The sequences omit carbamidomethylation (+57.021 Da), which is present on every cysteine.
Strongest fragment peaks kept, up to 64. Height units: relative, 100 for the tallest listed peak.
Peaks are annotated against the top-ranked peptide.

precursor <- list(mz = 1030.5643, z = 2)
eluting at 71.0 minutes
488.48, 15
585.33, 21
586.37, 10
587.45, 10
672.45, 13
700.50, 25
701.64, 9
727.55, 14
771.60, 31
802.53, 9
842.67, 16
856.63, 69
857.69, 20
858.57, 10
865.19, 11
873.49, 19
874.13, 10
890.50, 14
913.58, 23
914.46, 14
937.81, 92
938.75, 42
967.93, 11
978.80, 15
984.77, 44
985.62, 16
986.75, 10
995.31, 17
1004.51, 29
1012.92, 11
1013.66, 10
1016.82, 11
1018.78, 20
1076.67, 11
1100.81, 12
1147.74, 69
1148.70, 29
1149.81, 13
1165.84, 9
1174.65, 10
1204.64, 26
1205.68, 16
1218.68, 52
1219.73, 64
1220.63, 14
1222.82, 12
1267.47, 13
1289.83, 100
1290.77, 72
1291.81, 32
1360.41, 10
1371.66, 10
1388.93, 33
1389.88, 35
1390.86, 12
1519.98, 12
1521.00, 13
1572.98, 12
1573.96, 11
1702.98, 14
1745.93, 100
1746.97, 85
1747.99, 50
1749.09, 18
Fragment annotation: 488.48 (y4), 587.45 (y5 +V), 700.50 (y6 +L), 856.63 (y8 +GV), 984.77 (y9 +Q), 1147.74 (y10 +Y), 1218.68 (y11 +A), 1289.83 (y12 +A), 1388.93 (y13 +V), 1519.98 (y14 +M), 1745.93 (y16 +PE), 873.49 (y16++), 937.81 (y17++ +K), 672.45 (b6), 771.60 (b7 +V), 913.58 (b9 +AA), 1076.67 (b10 +Y), 1204.64 (b11 +Q), 1572.98 (b15), 701.64 (y6 iso1), 857.69 (y8 iso1), 914.46 (b9 iso1), 985.62 (y9 iso1), 1148.70 (y10 iso1), 1205.68 (b11 iso1), 1290.77 (y12 iso1), 1389.88 (y13 iso1), 1521.00 (y14 iso1), 1573.96 (b15 iso1), 1746.97 (y16 iso1)
Best hit: SVKPEMVAAYQGVLVELAR
How sure: 99%
Next best: nothing close
PTMs: none
Matched intensity: 65%
Bond coverage: 12 of 18
Source protein: Neurochondrin (Ncdn, Q9Z0E0)
Residues: 678-696
Protein's organism: Mus musculus

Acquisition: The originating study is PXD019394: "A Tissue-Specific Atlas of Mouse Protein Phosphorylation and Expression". organism=Mus musculus. Sample conditions: run type: fraction series; material: brain; extract: whole proteome, in-gel tryptic digest; fraction: 6. Enzymatic digestion was performed using trypsin. Tandem mass spectra were obtained on LTQ Orbitrap by means of CID fragmentation. Expect fragment mass errors of up to 0.5 m/z.